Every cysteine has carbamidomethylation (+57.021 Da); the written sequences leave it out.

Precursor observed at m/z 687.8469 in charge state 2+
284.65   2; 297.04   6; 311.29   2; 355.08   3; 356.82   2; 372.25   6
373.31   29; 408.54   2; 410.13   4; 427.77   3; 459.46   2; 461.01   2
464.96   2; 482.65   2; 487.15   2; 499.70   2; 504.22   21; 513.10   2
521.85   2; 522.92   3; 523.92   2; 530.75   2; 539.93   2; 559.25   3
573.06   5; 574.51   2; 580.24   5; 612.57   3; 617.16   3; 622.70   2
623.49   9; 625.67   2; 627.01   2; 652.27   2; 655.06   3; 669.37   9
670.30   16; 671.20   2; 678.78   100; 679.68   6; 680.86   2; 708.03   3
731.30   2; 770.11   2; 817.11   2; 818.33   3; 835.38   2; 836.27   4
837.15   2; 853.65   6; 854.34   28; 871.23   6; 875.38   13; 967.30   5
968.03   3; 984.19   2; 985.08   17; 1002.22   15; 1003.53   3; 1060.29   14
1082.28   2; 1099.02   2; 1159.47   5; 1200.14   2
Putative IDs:
* QSVGQGSNIMPTR (confidence 99%)
Modified residues: none
Chemical formula: C55H95N19O20S
Precursor error: +5.2 ppm
Matched intensity: 63%
Protein match: Protein translocase subunit SecA (secA, A0A2T5IMH3)
Measured neutral mass: 1373.679 Da
Order taken from the database: Q1-S2, P11-R13
Assignments: b3-H2O = 297.04 | b4 = 372.25 | y3 = 373.31 | y4 = 504.22 | y10++ = 530.75 | y11++ = 580.24 | y5 = 617.16 | precursor-H2O++ = 678.78 | y6 = 731.30 | y7 = 818.33 | b9-NH3 = 854.34 | b9 = 871.23 | y8 = 875.38 | b10 = 1002.22 | y9 = 1003.53 | y10 = 1060.29 | y11 = 1159.47

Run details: The sample originates from Trichococcus patagoniensis. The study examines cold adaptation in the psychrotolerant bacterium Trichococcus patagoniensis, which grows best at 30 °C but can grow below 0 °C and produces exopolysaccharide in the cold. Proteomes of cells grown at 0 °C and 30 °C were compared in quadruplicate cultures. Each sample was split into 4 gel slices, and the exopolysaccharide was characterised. The protease used was trypsin. Instrument: LTQ Orbitrap; fragmentation: CID. Fragment tolerance: 0.5 m/z.